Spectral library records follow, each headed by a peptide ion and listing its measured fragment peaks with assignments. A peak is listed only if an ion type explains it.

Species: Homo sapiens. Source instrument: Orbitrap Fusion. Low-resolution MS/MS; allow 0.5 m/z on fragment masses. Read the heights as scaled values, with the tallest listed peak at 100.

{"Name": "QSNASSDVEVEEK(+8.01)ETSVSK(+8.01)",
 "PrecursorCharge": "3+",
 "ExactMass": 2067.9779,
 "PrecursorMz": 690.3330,
 "productMz": [171.0,216.1,224.1,242.1,313.1,529.2,576.3,640.8,658.3,672.3,684.6,748.0,771.3,791.4,794.4,835.0,870.5,923.4,924.4,1052.5,1053.4,1151.5,1152.5,1280.6],
 "int": [30.9,24.0,22.1,93.5,100.0,31.5,38.0,41.1,38.4,85.5,47.3,36.3,28.0,41.1,35.5,57.2,27.0,38.0,22.0,70.9,40.7,40.7,35.2,40.0],
 "label": ["y3^2","b2","y2-H2O","y2","b3-NH3","y5","y10^2","y11^2","y6","b7-H2O","precursor-H2O^3","y13^2","b8-H2O or b14^2","y14^2","y7","y15^2","y16^2","y8","y8 13C","y9","y9 13C","y10","y10 13C","y11"]}
Probability: 99%